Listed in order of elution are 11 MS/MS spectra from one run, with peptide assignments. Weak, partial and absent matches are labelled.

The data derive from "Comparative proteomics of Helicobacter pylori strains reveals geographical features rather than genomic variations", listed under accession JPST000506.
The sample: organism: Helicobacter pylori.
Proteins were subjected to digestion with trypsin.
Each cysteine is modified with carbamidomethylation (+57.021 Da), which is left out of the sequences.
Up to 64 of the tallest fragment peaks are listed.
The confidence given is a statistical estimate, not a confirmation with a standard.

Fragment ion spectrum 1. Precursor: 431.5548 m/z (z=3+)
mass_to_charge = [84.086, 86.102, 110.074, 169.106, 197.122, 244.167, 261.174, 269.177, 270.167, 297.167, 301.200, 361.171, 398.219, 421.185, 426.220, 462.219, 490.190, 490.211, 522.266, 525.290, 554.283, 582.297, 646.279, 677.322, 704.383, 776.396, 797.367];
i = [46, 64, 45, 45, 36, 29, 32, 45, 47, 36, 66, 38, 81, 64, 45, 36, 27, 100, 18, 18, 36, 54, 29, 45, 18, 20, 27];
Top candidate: RGM(+15.99)EVGLICNK
Confidence: highly likely
Calculated monoisotopic mass: 1291.6377 Da
Fragment matches: 297.17 [b(3)-64], 361.17 [b(3)], 421.19 [y(3)], 490.21 [b(4)], 582.30 [b(6)-64], 704.38 [y(6)]

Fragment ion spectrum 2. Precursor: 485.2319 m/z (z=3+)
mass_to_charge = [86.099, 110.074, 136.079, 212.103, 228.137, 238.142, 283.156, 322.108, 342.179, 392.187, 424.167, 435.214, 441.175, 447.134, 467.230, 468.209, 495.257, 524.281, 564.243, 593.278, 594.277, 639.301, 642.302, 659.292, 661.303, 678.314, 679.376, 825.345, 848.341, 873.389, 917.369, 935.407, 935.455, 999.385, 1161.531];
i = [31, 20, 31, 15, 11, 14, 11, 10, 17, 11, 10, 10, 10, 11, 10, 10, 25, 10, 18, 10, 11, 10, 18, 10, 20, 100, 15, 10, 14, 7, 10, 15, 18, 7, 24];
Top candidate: INNLSSM(+15.99)PNYER
Confidence: highly likely
Calculated monoisotopic mass: 1452.6667 Da
Source protein: ATP synthase gamma chain (atpG, P56082)
Fragment matches: 86.10 [imm. L/I], 136.08 [imm. Y], 228.14 [b(2)], 322.11 [internal SSM(+15.99)], 342.18 [b(3)], 467.23 [y(3)], 524.28 [b(5)-18], 564.24 [y(4)-17], 661.30 [y(5)-17], 678.31 [y(5)], 825.35 [y(6)]

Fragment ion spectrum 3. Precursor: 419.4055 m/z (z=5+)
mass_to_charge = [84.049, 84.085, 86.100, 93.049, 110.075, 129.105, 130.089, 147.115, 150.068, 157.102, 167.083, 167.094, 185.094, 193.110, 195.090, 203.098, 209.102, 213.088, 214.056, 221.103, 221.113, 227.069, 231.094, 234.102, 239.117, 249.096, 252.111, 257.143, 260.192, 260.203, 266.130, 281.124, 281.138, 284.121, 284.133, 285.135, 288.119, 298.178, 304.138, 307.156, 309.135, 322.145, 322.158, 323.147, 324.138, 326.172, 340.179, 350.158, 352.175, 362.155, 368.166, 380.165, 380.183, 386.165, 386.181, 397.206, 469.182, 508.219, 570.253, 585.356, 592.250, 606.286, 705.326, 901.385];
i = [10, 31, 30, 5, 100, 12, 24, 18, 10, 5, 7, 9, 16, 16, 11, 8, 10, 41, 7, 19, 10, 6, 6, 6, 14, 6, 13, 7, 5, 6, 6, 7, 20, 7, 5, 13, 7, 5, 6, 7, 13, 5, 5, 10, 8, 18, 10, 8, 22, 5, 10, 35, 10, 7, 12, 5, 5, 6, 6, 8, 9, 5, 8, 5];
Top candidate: TMHTYHTEGAGGGHAPDIIK
Confidence: about even
Other possibilities: TM(+15.99)HTFHTEGAGGGHAPDIIK - less likely
Fragment matches, taking the likeliest candidate: 147.12 [y(1)], 386.17 [b(6)^2+], 585.36 [y(5)]

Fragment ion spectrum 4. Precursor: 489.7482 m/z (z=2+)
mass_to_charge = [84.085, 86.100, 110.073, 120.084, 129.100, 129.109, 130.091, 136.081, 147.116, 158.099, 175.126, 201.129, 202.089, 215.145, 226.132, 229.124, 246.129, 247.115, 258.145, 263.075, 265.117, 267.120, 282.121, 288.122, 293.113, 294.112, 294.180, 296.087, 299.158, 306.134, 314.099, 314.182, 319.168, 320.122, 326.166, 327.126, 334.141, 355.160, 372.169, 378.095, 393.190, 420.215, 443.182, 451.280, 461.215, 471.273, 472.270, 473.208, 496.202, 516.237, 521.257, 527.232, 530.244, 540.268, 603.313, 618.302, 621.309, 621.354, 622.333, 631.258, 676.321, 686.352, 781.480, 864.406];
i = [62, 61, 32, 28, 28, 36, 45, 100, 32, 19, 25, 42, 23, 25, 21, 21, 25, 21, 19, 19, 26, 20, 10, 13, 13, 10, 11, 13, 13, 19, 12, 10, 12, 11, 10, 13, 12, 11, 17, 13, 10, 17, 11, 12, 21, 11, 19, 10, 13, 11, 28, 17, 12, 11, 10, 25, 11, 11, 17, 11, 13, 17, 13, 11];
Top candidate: none found

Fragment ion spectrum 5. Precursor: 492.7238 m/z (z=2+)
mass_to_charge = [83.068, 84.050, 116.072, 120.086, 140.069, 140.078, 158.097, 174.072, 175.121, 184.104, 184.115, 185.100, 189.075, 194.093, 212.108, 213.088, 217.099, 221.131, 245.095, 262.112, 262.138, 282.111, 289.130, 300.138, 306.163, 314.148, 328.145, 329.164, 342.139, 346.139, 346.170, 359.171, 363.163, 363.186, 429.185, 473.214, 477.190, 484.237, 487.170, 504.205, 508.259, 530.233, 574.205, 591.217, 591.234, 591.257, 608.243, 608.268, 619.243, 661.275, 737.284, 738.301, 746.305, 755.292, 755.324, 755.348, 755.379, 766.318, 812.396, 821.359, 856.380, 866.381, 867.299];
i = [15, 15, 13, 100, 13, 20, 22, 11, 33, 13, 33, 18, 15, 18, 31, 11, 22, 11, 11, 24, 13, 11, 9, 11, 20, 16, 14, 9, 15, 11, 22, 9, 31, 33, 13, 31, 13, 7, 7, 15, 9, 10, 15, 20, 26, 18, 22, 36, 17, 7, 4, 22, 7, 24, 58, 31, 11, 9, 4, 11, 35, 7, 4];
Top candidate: QTFNMGMR
Confidence: almost certain
Calculated monoisotopic mass: 983.4317 Da
Fragment matches: 175.12 [y(1)], 212.11 [b(2)-18], 213.09 [b(2)-17], 289.13 [y(2)-17], 306.16 [y(2)], 359.17 [b(3)-18], 363.19 [y(3)], 473.21 [b(4)-18], 477.19 [y(4)-17], 591.23 [y(5)-17], 608.27 [y(5)], 661.28 [b(6)-18], 738.30 [y(6)-17], 755.32 [y(6)], 856.38 [y(7)]

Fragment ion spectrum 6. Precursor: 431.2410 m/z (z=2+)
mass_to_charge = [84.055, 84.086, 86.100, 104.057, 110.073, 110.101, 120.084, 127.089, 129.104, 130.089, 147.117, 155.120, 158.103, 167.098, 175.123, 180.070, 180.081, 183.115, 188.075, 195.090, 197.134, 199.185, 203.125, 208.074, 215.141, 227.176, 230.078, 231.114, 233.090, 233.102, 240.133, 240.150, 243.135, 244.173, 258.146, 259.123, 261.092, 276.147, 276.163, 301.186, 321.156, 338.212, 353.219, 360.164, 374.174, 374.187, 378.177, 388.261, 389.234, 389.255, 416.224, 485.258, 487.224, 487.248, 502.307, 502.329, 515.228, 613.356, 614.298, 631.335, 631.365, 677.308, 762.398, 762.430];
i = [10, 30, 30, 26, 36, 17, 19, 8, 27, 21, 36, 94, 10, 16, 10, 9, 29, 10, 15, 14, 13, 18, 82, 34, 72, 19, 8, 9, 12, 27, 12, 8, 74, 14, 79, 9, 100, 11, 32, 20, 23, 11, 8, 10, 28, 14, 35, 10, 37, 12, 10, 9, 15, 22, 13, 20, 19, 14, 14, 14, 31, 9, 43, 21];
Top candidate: VMEILEK
Confidence: about even
Fragment matches: 203.13 [a(2)], 231.11 [b(2)], 258.15 [y(2)-18], 259.12 [y(2)-17], 360.16 [b(3)], 374.17 [internal MEI], 389.23 [y(3)], 485.26 [internal EILE], 502.33 [y(4)], 613.36 [y(5)-18], 631.37 [y(5)], 762.40 [y(6)]

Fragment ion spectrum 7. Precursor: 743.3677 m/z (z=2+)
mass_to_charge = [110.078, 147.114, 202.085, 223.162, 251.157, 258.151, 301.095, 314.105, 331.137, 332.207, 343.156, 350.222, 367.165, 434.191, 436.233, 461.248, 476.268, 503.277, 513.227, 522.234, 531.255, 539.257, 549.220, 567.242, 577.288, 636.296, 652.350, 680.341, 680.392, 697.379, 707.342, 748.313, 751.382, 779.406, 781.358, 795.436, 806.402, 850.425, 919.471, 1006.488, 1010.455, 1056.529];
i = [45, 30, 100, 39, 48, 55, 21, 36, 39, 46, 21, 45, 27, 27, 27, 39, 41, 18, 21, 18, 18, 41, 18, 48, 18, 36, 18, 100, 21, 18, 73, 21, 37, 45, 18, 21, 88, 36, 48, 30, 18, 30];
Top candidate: unidentified

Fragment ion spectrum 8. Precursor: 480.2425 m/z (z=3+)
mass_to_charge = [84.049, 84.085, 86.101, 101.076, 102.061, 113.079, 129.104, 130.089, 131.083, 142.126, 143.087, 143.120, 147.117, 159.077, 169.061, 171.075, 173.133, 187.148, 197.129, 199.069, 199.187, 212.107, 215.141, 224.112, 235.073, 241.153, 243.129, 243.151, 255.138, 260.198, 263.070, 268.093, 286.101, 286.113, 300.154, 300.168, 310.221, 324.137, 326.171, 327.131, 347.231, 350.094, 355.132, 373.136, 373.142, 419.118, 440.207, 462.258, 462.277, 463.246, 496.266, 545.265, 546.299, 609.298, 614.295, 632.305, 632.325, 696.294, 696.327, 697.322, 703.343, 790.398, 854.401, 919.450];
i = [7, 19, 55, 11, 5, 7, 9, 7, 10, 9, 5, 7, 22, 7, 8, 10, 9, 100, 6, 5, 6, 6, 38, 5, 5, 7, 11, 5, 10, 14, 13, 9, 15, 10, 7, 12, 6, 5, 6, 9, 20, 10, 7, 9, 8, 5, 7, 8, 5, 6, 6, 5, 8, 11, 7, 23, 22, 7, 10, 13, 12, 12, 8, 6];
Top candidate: TLLEGASASM(+15.99)DSLK
Confidence: almost certain
Calculated monoisotopic mass: 1437.7021 Da
Fragment matches: 129.10 [y(1)-18], 130.09 [y(1)-17], 147.12 [y(1)], 187.15 [a(2)], 197.13 [b(2)-18], 215.14 [b(2)], 260.20 [y(2)], 347.23 [y(3)], 462.26 [y(4)], 609.30 [y(5)], 632.33 [y(6)-64], 696.33 [y(6)], 790.40 [y(8)-64], 854.40 [y(8)]

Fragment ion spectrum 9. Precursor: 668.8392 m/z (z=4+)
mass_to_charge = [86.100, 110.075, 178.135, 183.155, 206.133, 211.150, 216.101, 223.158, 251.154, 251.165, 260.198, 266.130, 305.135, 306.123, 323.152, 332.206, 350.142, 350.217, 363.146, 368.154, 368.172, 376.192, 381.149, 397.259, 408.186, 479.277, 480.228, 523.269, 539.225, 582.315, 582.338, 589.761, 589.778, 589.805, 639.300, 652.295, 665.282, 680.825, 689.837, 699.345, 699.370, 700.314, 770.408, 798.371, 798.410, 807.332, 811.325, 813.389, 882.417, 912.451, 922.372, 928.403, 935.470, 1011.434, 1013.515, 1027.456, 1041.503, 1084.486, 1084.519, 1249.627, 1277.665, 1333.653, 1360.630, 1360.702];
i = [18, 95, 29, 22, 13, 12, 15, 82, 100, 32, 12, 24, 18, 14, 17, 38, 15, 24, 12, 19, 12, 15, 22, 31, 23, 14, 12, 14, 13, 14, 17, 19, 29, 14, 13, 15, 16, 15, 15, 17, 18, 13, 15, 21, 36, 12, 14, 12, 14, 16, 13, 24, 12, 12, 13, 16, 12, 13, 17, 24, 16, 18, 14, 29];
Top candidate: HLVEYGVHQDVTPIATNTDGQHLK
Confidence: almost certain
Calculated monoisotopic mass: 2671.3354 Da
Source protein: Cell division protein FtsZ (ftsZ, P56097)
Fragment matches: 223.16 [a(2)], 251.15 [b(2)], 260.20 [y(2)], 332.21 [b(3)-18], 350.22 [b(3)], 381.15 [internal HQD], 397.26 [y(3)], 523.27 [b(9)-18^2+], 582.34 [y(5)], 589.78 [b(10)^2+], 680.83 [b(12)-18^2+], 689.84 [b(12)^2+], 699.35 [b(6)], 798.41 [b(7)], 912.45 [y(8)], 935.47 [b(8)], 1013.52 [y(9)], 1084.52 [y(10)], 1277.67 [y(12)-17]

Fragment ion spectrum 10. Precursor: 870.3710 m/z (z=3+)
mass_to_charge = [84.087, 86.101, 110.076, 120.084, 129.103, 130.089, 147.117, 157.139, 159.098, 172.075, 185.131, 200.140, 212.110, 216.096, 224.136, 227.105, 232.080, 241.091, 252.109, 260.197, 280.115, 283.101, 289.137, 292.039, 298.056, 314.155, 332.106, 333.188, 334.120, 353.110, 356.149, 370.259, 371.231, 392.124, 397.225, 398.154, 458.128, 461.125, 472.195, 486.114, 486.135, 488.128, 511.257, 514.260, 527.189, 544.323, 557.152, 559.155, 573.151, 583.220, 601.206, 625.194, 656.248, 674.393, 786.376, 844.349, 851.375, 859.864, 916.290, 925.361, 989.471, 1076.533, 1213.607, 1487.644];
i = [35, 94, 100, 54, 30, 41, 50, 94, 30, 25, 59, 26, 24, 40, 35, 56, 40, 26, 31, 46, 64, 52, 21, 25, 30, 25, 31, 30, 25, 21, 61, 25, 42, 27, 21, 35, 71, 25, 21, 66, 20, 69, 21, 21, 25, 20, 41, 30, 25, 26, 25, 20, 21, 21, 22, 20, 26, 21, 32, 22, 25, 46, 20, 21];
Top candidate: ALENGCFVCACNHSGEETNAQLK
Confidence: highly likely
Calculated monoisotopic mass: 2608.1105 Da
Fragment matches: 129.10 [y(1)-18], 185.13 [b(2)], 260.20 [y(2)], 371.23 [y(3)-17], 674.39 [y(6)], 859.86 [y(15)^2+], 989.47 [y(9)], 1076.53 [y(10)], 1487.64 [y(13)]

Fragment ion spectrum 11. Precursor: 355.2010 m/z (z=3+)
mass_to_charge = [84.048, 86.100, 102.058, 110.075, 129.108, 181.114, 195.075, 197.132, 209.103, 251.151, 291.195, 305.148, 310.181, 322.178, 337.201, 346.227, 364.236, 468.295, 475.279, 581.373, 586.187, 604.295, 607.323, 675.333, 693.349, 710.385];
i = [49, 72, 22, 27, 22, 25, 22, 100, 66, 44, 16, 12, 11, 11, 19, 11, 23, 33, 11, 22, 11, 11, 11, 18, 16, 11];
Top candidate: no peptide assigned